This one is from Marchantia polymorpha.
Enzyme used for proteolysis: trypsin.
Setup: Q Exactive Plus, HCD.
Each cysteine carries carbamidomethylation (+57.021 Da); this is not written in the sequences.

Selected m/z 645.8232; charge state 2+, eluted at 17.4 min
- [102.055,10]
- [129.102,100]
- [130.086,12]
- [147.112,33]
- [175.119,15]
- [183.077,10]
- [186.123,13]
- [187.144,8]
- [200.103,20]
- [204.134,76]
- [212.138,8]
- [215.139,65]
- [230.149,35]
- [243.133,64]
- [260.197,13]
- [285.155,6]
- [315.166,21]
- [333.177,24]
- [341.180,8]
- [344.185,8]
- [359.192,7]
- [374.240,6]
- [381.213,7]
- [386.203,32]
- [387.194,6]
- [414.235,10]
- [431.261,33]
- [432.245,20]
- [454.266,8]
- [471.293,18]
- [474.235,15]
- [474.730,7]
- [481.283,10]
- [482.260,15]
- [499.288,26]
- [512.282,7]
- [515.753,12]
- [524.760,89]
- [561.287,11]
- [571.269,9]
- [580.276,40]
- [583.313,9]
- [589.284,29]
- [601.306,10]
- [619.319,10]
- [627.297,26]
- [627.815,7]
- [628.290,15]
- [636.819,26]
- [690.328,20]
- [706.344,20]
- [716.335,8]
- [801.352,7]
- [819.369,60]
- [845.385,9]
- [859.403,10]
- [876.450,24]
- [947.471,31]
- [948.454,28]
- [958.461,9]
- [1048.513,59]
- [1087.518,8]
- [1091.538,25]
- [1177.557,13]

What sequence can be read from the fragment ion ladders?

The precursor at m/z 645.8232 with charge 2+ has a neutral mass of 1289.632 Da.

We read the y series from the C-terminus, starting from water plus a proton (19.018):
y1 147.112: +128.094 = K
y2 204.134: +57.022 = G
y3 333.177: +129.043 = E
y4 432.245: +99.068 = V
y5 561.287: +129.042 = E
y6 690.328: +129.041 = E
y7 819.369: +129.041 = E
y8 947.471: +128.102 = K
y9 1048.513: +101.042 = T
y10 1177.557: +129.044 = E
Last y -> MH+ (whole peptide): 113.08 = L/I

Series: b; read from: N-terminus; start: a proton (1.007):
b2 243.133: +242.126 = a gap consistent with E + L/I, or K + N
b3 344.185: +101.052 = T
b? 859.403: +515.218 = an unassigned stretch
b? 958.461: +99.058 = V
b? 1087.518: +129.057 = E
How far from the last b ion to MH+ minus water? 185.11 = a gap consistent with G + K

The matched sequence, IETKEEEVEGK, has a theoretical mass of 1289.635 Da. Note that the steps do not separate L from I.

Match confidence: high
Fragment assignments: 102.055 [E immonium]; 129.102 [y1-H2O]; 130.086 [y1-NH3]; 147.112 [y1]; 186.123 [y2-H2O]; 204.134 [y2]; 212.138 [int. TK-H2O]; 215.139 [a2]; 230.149 [int. TK]; 243.133 [b2]; 315.166 [y3-H2O]; 333.177 [y3]; 341.180 [int. ETK-H2O]; 344.185 [b3]; 359.192 [int. ETK]; 414.235 [y4-H2O]; 432.245 [y4]; 454.266 [b4-H2O]; 474.235 [y8 2+]; 515.753 [y9-H2O 2+]; 524.760 [y9 2+]; 561.287 [y5]; 580.276 [y10-H2O 2+]; 583.313 [b5-H2O]; 589.284 [y10 2+]; 636.819 [precursor-H2O 2+]; 690.328 [y6]; 819.369 [y7]; 859.403 [b7]; 947.471 [y8]; 958.461 [b8]; 1048.513 [y9]; 1087.518 [b9]; 1177.557 [y10]